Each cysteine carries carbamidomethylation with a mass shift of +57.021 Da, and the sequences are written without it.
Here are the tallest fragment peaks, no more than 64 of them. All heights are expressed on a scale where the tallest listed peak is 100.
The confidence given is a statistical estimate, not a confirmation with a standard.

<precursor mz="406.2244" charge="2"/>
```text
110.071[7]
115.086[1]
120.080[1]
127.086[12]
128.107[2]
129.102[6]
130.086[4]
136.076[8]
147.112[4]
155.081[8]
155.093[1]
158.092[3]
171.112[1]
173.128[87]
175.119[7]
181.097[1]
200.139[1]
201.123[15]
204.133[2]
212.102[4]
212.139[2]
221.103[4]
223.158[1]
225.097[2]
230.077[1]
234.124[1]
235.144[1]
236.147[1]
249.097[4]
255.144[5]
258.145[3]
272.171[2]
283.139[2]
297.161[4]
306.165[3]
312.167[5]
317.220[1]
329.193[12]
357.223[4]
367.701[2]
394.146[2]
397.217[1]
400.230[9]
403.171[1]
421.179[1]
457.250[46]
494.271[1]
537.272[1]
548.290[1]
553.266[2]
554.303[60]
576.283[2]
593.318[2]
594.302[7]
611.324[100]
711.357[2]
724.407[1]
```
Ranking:
1) SLGPGAGPR (confidence 99%)
Modified residues: none
Calculated mass: 810.4348 Da
Error: -0.7 ppm
Matched intensity: 83%
Bonds covered: 8 of 8
Interpreted peaks:
```text
110.071[7] ?
115.086[1] ?
120.080[1] ?
127.086[12] int GP-CO
128.107[2] ?
129.102[6] ?
130.086[4] ?
136.076[8] ?
147.112[4] ?
155.081[8] int GP
155.093[1] ?
158.092[3] y1-NH3
171.112[1] int LG
173.128[87] a2
175.119[7] y1
181.097[1] ?
200.139[1] ?
201.123[15] b2
204.133[2] ?
212.102[4] int GPG
212.139[2] ?
221.103[4] ?
223.158[1] ?
225.097[2] ?
230.077[1] ?
234.124[1] ?
235.144[1] ?
236.147[1] ?
249.097[4] ?
255.144[5] y2-NH3
258.145[3] b3
272.171[2] y2
283.139[2] int GPGA
297.161[4] ?
306.165[3] y7^2+
312.167[5] y3-NH3
317.220[1] ?
329.193[12] y3
357.223[4] ?
367.701[2] ?
394.146[2] ?
397.217[1] parent-H2O^2+
400.230[9] y4
403.171[1] ?
421.179[1] ?
457.250[46] y5
494.271[1] ?
537.272[1] y6-NH3
548.290[1] ?
553.266[2] ?
554.303[60] y6
576.283[2] ?
593.318[2] ?
594.302[7] y7-NH3
611.324[100] y7
711.357[2] ?
724.407[1] y8
```

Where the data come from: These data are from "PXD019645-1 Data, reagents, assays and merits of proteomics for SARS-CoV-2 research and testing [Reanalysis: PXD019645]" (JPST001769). Digestion protease: trypsin. The instrument in this experiment was Orbitrap Fusion Lumos.